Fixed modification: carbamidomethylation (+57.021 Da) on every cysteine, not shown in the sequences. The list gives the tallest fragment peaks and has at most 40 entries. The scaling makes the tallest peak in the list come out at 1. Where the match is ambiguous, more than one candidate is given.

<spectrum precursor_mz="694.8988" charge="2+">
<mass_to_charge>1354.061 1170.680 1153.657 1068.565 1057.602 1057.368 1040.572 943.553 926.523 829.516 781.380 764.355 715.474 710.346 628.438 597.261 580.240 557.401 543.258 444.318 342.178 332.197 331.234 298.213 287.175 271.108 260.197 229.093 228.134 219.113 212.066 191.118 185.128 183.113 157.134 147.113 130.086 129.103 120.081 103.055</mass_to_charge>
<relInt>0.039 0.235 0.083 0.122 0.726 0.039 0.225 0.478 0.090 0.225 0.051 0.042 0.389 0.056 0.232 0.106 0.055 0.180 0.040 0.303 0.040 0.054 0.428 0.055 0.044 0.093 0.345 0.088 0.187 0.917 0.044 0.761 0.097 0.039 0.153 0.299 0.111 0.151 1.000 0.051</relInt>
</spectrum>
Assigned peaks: 120.081 = immonium F; 129.103 = y1-18; 130.086 = y1-17; 147.113 = y1; 157.134 = int(AL-28); 185.128 = int(AL); 191.118 = a2; 219.113 = b2; 228.134 = int(LN); 229.093 = int(NN); 260.197 = y2; 298.213 = int(ALL); 331.234 = y3; 332.197 = b3; 342.178 = int(LNN); 444.318 = y4; 543.258 = b5-17; 557.401 = y5; 628.438 = y6; 715.474 = y7; 829.516 = y8; 926.523 = y9-17; 943.553 = y9; 1057.602 = y10; 1153.657 = y11-17; 1170.680 = y11
Suggested sequence: FALNNNSALLALK
Certainty: 99%
Alternative assignments: none found
Mods: none
Precursor error: +0.5 ppm
Bond coverage: 11 of 12

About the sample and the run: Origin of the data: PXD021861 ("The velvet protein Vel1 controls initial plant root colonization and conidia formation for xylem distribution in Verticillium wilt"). The sample was prepared from Verticillium dahliae JR2. Mycelium grown 72 h in potato dextrose medium; lysate GFP-Trap pull-down, glycine elution, chloroform-methanol precipitation, RapiGest, trypsin digestion, StageTip cleanup; nanoLC on PepMap C18 50 cm column, Q Exactive HF, HCD, label-free quantification. The protease here was trypsin. The mass spectrometer used for acquisition was Q Exactive HF. Where isotope peaks gave a fragment's charge, it was converted to its singly charged m/z.